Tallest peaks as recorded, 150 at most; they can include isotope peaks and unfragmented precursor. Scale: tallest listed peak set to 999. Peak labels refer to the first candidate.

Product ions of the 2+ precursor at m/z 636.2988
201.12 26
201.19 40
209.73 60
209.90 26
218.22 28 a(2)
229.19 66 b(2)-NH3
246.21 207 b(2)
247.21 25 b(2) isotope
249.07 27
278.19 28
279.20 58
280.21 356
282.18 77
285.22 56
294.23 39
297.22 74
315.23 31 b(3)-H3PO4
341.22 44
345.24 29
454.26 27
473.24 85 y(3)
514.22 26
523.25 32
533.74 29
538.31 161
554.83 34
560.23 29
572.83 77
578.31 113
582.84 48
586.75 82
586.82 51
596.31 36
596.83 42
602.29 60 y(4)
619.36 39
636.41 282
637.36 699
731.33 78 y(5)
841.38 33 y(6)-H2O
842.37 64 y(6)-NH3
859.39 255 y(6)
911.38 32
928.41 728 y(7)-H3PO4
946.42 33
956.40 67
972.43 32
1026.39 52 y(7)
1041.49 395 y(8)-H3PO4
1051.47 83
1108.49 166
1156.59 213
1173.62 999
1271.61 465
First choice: K[+4.0251]LS[+79.9663]QEEYER[+6.0201], almost certain, 99%
Modifications: a SILAC label on K1, phosphorylation on S3 and a heavy SILAC label on R9 | Monoisotopic mass: 1270.5840 Da | Intensity explained: 30% | Bond coverage: 5 of 8 | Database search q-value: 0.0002 | Taxon: Homo sapiens | Observed mass: 1270.583 Da

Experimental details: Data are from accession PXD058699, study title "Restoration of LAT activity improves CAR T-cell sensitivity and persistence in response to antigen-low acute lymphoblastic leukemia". Sample origin: Homo sapiens. The proteins underwent trypsin digestion. Note that the instrument was Q Exactive HF-X. Multiply charged fragments may be listed at their singly charged m/z, since the data were charge-deconvoluted.